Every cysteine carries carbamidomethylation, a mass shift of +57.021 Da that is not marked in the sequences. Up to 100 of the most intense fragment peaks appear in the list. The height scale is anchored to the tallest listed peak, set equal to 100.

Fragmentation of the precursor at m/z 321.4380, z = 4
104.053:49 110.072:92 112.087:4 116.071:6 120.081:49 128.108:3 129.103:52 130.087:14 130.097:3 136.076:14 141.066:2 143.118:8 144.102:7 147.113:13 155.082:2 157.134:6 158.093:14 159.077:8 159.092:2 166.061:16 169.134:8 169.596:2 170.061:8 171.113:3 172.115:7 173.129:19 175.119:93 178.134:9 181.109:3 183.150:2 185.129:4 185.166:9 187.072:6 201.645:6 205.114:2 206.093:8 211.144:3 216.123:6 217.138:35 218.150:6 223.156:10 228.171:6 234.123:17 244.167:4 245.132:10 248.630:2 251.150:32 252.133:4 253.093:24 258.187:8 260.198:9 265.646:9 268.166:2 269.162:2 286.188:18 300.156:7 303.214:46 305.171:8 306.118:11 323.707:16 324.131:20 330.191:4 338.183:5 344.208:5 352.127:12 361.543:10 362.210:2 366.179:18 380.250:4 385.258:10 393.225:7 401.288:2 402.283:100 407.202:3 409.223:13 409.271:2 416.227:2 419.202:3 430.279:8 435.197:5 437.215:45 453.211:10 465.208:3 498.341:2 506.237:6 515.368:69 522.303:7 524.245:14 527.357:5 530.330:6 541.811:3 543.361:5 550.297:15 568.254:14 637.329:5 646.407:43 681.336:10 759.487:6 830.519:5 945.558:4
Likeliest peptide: SLHDAIMIVKR
Confidence: very strong
Monoisotopic mass: 1281.7227 Da | Error: +0.1 ppm | Matched intensity: 66% | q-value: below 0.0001 | Species: Neurospora crassa | Stretches of unproven order: S1-L2
Marked peaks: y1 at 175.12, y2 at 303.21, y3 at 402.28, y3++ at 201.65, y4 at 515.37, y4++ at 258.19, y5 at 646.41, y5++ at 323.71, y6 at 759.49, y6++ at 380.25, y8 at 945.56, y9++ at 541.81, y9+++ at 361.54, b3 at 338.18, b3++ at 169.60, b4 at 453.21, b5 at 524.25, b6 at 637.33, y1-NH3 at 158.09, y2-NH3 at 286.19, y3-NH3 at 385.26, y4-NH3 at 498.34, b4-H2O at 435.20, b5-H2O at 506.24, a2 at 173.13, internal AI-CO at 157.13, internal DA-CO at 159.08, internal AI at 185.13, internal DA at 187.07, internal IM-CO at 217.14, internal LH-CO at 223.16, internal VK at 228.17, internal IM at 245.13, internal LH at 251.15, internal HD at 253.09, internal DAI at 300.16, internal HDA at 324.13, internal LHD at 366.18, internal LHDA at 437.22, immonium M at 104.05, immonium H at 110.07, immonium R-NH3 at 112.09

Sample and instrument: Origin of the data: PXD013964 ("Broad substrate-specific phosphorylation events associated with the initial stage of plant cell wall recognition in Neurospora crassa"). The sample was prepared from Neurospora crassa. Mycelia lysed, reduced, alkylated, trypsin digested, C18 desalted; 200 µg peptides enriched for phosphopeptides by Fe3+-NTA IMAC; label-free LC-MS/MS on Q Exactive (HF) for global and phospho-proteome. Recorded for this sample: strain: FGSC 2489; genotype: wild type; medium: Vogel's salts, pre-grown on 2% sucrose; treatment: D-galacturonic acid + L-rhamnose; dose: 1 mM each; time: 2 minute. Digestion was done with trypsin.